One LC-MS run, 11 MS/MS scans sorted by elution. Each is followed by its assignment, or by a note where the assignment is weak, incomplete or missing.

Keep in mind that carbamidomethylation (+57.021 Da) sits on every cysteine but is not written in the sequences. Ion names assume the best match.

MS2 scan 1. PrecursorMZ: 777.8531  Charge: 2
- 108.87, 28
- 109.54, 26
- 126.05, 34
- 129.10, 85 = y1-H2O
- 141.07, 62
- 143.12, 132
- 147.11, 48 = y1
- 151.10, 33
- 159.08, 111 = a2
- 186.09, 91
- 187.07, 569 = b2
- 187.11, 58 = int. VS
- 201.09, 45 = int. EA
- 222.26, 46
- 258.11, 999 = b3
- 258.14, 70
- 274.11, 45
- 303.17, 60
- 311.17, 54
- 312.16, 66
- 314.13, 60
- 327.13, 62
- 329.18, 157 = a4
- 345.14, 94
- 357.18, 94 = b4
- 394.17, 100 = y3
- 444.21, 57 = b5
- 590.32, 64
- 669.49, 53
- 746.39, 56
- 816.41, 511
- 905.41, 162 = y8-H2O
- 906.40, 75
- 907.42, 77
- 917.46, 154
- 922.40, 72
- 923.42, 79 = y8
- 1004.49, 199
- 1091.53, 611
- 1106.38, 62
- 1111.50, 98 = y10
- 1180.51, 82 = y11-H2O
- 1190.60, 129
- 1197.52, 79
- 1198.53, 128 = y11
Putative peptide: GEAVSSTP(ox)ESTVSCK (confidence 70%)

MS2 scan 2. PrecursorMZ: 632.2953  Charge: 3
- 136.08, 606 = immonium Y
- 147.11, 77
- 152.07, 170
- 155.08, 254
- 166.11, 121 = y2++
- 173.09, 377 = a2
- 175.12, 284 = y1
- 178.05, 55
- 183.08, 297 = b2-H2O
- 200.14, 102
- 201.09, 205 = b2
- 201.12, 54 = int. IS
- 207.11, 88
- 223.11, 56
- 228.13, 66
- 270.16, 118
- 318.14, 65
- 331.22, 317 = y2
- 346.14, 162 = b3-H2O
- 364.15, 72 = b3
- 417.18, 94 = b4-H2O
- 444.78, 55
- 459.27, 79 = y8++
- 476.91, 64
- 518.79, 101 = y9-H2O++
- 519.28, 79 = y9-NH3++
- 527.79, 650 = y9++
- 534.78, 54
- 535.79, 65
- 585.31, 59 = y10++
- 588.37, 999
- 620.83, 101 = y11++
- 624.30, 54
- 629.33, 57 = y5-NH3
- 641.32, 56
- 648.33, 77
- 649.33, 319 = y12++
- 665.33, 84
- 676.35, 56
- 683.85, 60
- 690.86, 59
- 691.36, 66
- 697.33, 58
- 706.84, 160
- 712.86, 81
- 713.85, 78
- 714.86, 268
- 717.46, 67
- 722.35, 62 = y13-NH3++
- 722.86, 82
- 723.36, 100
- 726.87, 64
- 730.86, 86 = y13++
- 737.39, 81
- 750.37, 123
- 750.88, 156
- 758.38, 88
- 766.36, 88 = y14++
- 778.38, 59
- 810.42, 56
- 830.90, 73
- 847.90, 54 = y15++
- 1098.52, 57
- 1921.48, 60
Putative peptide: EAYAM(diox)GADHGTLISDRR (confidence 90%)

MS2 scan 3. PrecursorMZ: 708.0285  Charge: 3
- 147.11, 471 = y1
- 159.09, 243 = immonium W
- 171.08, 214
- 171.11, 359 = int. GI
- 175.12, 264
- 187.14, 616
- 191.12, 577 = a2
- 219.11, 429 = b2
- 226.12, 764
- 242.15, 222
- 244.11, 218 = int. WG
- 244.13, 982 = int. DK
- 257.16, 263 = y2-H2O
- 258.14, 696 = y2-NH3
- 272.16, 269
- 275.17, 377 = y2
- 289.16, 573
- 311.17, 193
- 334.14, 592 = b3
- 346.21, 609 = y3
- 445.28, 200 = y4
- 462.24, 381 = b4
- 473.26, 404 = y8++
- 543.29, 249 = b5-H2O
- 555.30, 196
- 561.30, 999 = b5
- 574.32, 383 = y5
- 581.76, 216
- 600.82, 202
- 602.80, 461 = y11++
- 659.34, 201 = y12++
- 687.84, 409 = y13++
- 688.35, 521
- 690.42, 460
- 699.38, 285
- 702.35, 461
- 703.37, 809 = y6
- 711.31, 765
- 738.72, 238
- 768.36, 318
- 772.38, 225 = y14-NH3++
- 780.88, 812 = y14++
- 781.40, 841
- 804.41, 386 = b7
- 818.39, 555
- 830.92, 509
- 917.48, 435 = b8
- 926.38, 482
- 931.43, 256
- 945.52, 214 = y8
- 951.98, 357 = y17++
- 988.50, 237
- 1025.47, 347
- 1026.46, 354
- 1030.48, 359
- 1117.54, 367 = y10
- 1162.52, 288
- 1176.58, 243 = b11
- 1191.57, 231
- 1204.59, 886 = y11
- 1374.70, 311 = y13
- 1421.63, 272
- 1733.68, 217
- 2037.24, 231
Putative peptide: FADKVWGISGDNKEEVAQK isolated at M+1 (confidence 99%)

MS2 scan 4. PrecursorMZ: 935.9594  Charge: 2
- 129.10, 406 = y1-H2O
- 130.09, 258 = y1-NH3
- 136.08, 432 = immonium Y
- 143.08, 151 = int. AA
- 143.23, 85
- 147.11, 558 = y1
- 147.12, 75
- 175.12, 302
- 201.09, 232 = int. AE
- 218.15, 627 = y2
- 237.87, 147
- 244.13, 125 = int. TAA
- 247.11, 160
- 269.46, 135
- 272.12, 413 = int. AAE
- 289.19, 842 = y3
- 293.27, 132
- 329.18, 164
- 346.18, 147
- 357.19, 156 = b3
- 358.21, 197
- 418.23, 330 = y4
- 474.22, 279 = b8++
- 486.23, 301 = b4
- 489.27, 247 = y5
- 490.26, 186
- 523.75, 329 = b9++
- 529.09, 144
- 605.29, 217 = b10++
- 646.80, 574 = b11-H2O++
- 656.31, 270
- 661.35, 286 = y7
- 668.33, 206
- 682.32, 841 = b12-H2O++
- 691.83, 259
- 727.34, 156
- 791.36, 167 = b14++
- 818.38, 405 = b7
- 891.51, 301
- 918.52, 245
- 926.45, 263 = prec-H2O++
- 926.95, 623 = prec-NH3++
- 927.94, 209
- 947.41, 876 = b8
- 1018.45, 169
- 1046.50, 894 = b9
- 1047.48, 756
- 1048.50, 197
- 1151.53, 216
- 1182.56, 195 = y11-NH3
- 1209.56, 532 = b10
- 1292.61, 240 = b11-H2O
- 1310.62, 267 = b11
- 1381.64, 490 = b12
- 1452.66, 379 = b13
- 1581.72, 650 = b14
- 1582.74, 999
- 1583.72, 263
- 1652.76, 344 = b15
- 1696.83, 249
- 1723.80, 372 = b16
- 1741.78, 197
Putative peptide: RAEEQGFEVYTAAEAAK isolated at M+1 (confidence 99%)

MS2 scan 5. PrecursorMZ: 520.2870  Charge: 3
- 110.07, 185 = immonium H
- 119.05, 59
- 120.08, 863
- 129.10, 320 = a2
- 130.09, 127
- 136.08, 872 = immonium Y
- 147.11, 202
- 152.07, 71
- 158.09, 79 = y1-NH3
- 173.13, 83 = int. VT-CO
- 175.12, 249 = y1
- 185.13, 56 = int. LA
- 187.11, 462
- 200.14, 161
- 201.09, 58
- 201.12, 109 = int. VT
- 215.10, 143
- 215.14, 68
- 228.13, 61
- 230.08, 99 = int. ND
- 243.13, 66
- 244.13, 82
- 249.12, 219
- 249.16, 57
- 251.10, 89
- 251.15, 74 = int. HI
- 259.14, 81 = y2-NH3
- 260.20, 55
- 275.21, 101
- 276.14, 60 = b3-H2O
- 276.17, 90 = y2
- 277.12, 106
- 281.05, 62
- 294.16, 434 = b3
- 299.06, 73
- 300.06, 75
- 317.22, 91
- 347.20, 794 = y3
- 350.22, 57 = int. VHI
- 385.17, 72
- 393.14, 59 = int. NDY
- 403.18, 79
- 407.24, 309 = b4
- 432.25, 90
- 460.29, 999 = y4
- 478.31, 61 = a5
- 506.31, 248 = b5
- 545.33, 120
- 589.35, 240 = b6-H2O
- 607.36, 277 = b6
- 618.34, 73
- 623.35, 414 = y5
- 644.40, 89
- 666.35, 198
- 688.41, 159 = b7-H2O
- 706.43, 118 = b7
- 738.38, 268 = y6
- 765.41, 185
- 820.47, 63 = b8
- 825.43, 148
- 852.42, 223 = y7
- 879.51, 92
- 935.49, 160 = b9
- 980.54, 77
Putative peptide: GVHIVTVNDYLATR isolated at M+1 (confidence 99%)

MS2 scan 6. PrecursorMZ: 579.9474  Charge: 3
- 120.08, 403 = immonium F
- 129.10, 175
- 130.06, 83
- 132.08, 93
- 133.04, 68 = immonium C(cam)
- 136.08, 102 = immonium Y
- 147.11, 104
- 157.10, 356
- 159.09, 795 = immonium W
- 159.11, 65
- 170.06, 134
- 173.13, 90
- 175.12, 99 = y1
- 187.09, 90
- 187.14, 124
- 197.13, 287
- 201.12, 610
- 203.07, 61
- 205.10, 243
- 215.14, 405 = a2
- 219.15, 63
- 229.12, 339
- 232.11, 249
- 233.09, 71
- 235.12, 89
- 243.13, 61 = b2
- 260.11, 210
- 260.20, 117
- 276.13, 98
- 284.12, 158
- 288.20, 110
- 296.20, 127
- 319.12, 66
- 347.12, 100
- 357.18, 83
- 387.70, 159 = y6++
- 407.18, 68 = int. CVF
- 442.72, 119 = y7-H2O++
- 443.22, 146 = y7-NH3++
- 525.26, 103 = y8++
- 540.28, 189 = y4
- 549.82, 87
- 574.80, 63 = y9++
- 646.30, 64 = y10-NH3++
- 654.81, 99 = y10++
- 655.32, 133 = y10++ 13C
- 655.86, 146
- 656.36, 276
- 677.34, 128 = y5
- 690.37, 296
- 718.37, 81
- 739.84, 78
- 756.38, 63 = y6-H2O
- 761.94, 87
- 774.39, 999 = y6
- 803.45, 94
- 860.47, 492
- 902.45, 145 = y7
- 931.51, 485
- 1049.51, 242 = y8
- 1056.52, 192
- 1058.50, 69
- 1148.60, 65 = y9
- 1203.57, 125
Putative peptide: ELWCVFQPHTYTR isolated at M+1 (confidence 99%)

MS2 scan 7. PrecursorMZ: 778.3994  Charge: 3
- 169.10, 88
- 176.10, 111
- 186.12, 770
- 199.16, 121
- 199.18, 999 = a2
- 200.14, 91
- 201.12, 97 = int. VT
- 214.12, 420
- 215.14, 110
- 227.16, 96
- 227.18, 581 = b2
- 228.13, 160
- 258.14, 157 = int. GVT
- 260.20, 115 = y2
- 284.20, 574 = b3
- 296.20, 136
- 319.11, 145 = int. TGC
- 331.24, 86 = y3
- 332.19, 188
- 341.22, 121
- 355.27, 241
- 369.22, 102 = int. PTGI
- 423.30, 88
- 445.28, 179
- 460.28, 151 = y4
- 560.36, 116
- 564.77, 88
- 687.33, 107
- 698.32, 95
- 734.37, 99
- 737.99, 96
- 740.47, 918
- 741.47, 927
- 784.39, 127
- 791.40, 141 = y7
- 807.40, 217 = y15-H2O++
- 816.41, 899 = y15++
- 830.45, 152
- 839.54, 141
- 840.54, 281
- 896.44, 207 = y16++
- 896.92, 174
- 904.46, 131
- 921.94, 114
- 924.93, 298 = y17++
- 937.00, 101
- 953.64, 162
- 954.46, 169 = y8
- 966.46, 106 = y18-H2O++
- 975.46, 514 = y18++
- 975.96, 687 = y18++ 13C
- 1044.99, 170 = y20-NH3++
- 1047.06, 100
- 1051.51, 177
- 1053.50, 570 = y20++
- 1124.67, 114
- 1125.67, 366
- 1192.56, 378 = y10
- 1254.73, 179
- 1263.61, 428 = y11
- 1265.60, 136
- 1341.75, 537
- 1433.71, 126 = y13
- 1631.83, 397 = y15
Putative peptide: LLGVTGCPTGIAHTYMAEEALK isolated at M+1 (confidence 99%)

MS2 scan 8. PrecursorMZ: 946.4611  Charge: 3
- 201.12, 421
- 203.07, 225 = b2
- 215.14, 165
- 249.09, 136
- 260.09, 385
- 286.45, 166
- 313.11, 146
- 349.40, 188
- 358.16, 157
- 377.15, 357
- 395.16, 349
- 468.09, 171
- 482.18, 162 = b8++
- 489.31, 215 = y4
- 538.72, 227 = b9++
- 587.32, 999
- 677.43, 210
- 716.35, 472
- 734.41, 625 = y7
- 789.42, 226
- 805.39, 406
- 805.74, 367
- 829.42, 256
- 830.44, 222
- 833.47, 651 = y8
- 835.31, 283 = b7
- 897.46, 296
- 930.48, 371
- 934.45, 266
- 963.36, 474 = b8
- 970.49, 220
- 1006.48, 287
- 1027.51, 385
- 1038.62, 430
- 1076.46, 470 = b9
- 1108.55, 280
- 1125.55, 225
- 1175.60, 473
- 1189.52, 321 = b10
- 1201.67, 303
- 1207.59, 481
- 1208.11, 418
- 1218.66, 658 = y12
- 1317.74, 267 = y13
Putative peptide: SN(deam)NHM(ox)YAQIIDDTVGNTLVSASTLQK (confidence 60%); alternatively SNN(deam)HM(ox)YAQIIDDTVGNTLVSASTLQK (confidence 20%)
These differ only in where the modification sits.

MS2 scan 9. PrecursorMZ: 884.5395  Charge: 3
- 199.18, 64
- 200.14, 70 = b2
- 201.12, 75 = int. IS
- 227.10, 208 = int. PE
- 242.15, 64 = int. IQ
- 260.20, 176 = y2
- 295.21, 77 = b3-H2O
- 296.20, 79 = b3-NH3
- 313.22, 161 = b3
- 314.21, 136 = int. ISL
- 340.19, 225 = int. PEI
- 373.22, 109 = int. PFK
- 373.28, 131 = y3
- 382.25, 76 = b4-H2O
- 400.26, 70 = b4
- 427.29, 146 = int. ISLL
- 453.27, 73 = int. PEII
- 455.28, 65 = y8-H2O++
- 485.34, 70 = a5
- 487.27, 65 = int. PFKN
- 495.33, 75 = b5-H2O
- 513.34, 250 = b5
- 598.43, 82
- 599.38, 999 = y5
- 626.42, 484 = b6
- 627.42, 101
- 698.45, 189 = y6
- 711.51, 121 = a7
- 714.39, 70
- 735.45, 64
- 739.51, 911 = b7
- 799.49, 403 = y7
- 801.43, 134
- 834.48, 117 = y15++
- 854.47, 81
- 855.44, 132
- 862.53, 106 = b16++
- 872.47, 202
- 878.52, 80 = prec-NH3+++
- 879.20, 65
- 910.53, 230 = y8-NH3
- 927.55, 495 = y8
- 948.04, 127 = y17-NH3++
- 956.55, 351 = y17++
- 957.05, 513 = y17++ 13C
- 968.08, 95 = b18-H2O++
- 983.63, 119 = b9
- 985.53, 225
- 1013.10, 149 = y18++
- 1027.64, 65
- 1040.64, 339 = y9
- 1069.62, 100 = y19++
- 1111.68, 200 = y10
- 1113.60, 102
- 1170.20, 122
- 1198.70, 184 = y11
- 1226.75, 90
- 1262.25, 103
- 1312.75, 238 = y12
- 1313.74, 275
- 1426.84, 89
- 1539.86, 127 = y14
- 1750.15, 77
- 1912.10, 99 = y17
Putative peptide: KAISLLIPFKNLNSAIQTVPEIIK isolated at M+1 (confidence 99%)

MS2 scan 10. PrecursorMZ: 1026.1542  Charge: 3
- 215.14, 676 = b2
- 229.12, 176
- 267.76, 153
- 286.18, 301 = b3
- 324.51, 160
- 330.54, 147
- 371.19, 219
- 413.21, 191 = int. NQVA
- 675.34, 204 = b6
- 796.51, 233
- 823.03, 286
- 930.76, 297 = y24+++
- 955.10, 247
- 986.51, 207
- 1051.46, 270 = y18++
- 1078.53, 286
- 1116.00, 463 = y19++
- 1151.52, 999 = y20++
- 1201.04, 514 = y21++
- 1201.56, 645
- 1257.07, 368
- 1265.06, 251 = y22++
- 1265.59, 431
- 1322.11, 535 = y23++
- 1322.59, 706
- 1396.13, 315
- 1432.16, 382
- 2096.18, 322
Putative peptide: TLAFNQVAEGAVKDFIRDFENCCGEGK isolated at M+1 (confidence 90%)

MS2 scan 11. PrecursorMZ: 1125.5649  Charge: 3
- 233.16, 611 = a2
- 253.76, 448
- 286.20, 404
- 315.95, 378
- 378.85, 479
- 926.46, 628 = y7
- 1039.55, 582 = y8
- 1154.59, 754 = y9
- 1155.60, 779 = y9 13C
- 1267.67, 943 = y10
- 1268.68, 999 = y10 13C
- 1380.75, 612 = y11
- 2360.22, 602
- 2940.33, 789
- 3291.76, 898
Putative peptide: FISFDNDKAILENNADWLLDLNYVDFLR isolated at M+1 (confidence 45%); alternatively FISFDNDKAILEN(deam)NADWLLDLNYVDFLR (confidence 5%); alternatively FISFDNDKAILENN(deam)ADWLLDLNYVDFLR (confidence 5%); alternatively FISFDN(deam)DKAILENNADWLLDLNYVDFLR (confidence 5%)
The extra dalton could be deamidation or an isotope peak.

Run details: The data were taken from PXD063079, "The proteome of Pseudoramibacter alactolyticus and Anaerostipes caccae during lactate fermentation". Species listed for the study: Anaerostipes caccae and Pseudoramibacter alactolyticus. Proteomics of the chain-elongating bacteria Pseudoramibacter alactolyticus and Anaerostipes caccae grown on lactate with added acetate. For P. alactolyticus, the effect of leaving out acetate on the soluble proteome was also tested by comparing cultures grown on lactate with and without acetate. Conditions of this sample: material: cells; time: mid-exponential phase. The proteins had been digested by trypsin. Mass spectrometer: Q Exactive. Fragmentation method: HCD.